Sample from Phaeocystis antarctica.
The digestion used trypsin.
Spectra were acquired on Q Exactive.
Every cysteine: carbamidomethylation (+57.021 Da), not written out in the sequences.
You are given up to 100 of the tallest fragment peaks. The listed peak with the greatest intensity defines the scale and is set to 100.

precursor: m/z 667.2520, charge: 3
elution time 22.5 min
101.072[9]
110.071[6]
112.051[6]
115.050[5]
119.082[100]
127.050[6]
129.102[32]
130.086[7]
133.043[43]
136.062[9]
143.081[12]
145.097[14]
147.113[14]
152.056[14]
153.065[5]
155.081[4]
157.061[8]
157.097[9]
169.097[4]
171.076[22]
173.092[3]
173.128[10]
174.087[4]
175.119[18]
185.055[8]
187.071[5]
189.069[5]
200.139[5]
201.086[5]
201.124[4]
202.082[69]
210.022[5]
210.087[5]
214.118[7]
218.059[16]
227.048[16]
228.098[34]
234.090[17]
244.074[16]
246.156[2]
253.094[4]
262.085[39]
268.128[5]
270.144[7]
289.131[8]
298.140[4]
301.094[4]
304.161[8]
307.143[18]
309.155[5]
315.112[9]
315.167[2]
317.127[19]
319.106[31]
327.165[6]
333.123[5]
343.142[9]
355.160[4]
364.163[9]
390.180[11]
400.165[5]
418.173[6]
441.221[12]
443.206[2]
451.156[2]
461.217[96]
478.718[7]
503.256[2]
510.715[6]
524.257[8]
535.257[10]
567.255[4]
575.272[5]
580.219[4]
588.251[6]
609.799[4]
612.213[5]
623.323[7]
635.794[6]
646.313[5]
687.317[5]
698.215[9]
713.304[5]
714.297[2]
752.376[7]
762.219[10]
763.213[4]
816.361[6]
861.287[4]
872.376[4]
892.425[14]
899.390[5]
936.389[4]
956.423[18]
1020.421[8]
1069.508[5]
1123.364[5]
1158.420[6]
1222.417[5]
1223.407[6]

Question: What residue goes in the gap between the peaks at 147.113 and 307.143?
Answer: The distance between the peaks is 160.030, which fits the residue mass of cysteine (C) with carbamidomethylation, 160.031.

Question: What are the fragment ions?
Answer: 110.07 = immonium H; 129.10 = y1-H2O; 130.09 = y1-NH3; 133.04 = immonium C(cam); 147.11 = y1; 234.09 = a2; 244.07 = b2-H2O; 262.09 = b2; 289.13 = y2-H2O; 301.09 = b3-H2O; 307.14 = y2; 315.11 = int(PGC); 317.13 = int(CGV); 319.11 = b3; 364.16 = y3; 390.18 = a4; 400.17 = b4-H2O; 418.17 = b4; 443.21 = y4-H2O; 461.22 = y4; 713.30 = y6; 1158.42 = y10-CH4SO; 1222.42 = y10

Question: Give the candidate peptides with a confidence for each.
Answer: TCGVCTVSCM[Oxidation]DHDPGCK
Estimated confidence: secure, 99%
Further peaks fit a co-eluting peptide: SNLGM[Oxidation]EVM[Oxidation]HER, 2+, precursor 667.79. Ions: 175.12 = y1; 202.08 = b2; 304.16 = y2; 315.17 = b3; 441.22 = y3; 588.25 = y4; 816.36 = y6; 1020.42 = y8